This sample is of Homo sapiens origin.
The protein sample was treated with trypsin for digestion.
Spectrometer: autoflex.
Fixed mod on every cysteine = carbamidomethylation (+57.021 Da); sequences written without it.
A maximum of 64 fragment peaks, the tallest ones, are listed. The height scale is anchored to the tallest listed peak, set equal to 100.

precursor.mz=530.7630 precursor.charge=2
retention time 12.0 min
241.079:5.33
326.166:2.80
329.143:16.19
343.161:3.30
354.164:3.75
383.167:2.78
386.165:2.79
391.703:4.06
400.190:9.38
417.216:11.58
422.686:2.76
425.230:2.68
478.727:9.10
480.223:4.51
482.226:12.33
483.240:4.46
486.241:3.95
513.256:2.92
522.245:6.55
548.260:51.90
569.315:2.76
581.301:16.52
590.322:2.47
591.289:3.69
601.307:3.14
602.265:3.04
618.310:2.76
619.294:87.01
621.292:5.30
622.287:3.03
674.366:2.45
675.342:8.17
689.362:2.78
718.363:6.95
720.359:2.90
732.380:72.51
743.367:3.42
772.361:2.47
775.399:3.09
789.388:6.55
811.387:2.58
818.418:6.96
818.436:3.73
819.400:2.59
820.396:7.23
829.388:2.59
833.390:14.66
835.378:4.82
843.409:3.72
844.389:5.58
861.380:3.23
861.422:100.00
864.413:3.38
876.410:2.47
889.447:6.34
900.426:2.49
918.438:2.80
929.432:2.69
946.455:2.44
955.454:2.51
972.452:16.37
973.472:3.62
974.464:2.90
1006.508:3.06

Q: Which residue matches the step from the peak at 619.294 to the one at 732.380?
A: The spacing comes out at 113.086. That corresponds to leucine or isoleucine (L/I), residue mass 113.084.

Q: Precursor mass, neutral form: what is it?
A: First m/z − 1.00728, then × 2: 1059.511 Da.

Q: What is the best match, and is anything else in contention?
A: AQEIAMQNR (confidence 99%)

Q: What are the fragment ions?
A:
ion	m/z
b3	329.143
y3-NH3	400.190
y3	417.216
y8-H2O(2+)	486.241
b5	513.256
p-NH3(2+)	522.245
y4	548.260
y5-NH3	602.265
y5	619.294
y6	732.380
b7	772.361
y7-H2O	843.409
y7-NH3	844.389
y7	861.422
y8-NH3	972.452

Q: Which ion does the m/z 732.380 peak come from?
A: The ion at m/z 732.380 is y6, corresponding to the last 6 residues (IAMQNR), charge 1+.

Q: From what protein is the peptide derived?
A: Methylcrotonoyl-CoA carboxylase beta chain, mitochondrial (MCCC2, Q9HCC0), residues 156 to 164.